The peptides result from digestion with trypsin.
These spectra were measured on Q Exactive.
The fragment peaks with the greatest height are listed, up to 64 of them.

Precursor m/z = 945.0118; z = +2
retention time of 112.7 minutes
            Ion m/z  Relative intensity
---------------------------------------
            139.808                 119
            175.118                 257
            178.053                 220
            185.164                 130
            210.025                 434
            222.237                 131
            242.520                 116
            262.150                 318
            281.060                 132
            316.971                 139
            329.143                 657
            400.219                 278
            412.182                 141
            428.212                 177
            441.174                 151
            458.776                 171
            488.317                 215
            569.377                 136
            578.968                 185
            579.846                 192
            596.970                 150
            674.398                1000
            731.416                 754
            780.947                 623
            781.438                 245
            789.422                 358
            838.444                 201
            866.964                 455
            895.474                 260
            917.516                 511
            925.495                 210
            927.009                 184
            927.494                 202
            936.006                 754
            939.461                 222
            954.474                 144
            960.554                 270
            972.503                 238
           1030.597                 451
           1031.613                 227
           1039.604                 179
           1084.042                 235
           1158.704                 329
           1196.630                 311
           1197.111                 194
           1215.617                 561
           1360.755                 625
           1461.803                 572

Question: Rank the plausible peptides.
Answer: VGGDVTSDKLKDWLISR
Posterior probability: 99%

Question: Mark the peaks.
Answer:
m/z 674.398: y5
m/z 936.006: p-H2O++
m/z 329.143: b4
m/z 1360.755: y11
m/z 780.947: y13++
m/z 1461.803: y12
m/z 1215.617: b12
m/z 917.516: y7
m/z 866.964: y15++
m/z 1030.597: y8
m/z 789.422: y6
m/z 1158.704: y9
m/z 262.150: y2
m/z 400.219: a5
m/z 895.474: y16++
m/z 175.118: y1
m/z 972.503: b10
m/z 488.317: y4
m/z 838.444: y14++
m/z 579.846: y9++
m/z 428.212: b5
m/z 954.474: b10-H2O

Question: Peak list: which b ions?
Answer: b4, b5, b10 and b12.

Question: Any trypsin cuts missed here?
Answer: Missed sites: 2, after K9 and K11.

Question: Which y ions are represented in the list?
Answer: y1, y2, y4, y5, y6, y7, y8, y9, y11, y12, y13, y14, y15 and y16.